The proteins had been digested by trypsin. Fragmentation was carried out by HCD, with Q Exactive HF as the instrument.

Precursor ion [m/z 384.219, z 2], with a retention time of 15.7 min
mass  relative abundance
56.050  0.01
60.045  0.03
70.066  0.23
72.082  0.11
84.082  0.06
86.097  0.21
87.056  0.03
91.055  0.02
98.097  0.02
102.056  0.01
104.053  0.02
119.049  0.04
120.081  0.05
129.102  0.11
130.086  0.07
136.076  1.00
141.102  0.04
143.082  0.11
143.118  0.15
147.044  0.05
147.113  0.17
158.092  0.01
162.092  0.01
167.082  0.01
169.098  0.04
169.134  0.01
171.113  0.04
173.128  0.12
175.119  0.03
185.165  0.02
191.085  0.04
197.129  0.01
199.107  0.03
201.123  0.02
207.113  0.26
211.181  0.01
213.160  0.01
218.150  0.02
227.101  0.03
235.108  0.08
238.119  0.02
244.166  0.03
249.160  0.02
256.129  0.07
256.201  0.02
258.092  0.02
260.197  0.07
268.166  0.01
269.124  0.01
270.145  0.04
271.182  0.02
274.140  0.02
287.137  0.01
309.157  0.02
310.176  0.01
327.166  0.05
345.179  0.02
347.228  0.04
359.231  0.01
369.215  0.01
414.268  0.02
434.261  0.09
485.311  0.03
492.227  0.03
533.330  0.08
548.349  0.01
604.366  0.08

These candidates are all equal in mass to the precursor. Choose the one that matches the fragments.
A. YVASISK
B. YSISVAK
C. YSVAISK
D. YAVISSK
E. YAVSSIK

E, which is YAVSSIK. Count the b and y ions that match: 4 for A, 3 for B, 3 for C, 5 for D and 7 for E.

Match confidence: 99%
Labelled peaks:
m/z 60.05: immonium S
m/z 72.08: immonium V
m/z 84.08: immonium K-NH3
m/z 86.10: immonium L/I
m/z 129.10: y1-H2O
m/z 130.09: y1-NH3
m/z 136.08: immonium Y
m/z 143.12: AV-CO internal
m/z 147.11: y1
m/z 171.11: AV internal
m/z 173.13: SI-CO internal
m/z 201.12: SI internal
m/z 207.11: a2
m/z 235.11: b2
m/z 256.13: VSS-H2O internal
m/z 260.20: y2
m/z 274.14: VSS internal
m/z 345.18: AVSS internal
m/z 347.23: y3
m/z 434.26: y4
m/z 533.33: y5
m/z 604.37: y6